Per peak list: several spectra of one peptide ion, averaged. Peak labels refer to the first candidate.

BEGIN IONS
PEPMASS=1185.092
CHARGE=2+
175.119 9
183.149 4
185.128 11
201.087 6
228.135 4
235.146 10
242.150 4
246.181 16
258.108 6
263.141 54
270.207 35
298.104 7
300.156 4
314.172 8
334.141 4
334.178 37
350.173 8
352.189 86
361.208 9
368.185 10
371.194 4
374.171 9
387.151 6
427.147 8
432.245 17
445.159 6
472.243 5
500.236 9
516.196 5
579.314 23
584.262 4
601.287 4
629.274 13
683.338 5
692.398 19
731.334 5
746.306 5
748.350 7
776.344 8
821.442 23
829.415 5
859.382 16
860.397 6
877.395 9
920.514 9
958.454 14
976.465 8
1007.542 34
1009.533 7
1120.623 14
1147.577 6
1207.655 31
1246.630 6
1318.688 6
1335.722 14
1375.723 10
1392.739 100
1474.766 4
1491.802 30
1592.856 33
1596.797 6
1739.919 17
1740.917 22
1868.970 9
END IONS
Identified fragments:
246.181 y2+ +VK
361.208 y3+ +D
432.245 y4+ +A
579.314 y5+ +F
692.398 y6+ +L
821.442 y7+ +E
920.514 y8+ +V
1007.542 y9+ +S
1120.623 y10+ +I
1207.655 y11+ +S
1740.917 y16+
185.128 b2+ +LA
314.172 b3+ +E
371.194 b4+ +G
500.236 b5+ +E
629.274 b6+ +E
776.344 b7+ +F
877.395 b8+ +T
976.465 b9+ +V
1318.688 y12-H2O+
1375.723 y13-H2O+
1474.766 y14-H2O+
859.382 b8-H2O+
958.454 b9-H2O+
472.243 a5+
601.287 a6+
748.350 a7+
258.108 int. AEG
334.141 int. FAD
387.151 int. AEGE
445.159 int. EGEE
860.397 b8-H2O+ isotope
Best hit: LAEGEEFTVGQ(deam)SISVELFADVK (almost certain, 99%)
Modified residues: deamidation on Q11
Elemental formula: C106H165N23O38
Monoisotopic mass: 2368.1686 Da
Taxon: Escherichia coli

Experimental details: The specimen is from Escherichia coli. Peptides were fragmented with HCD.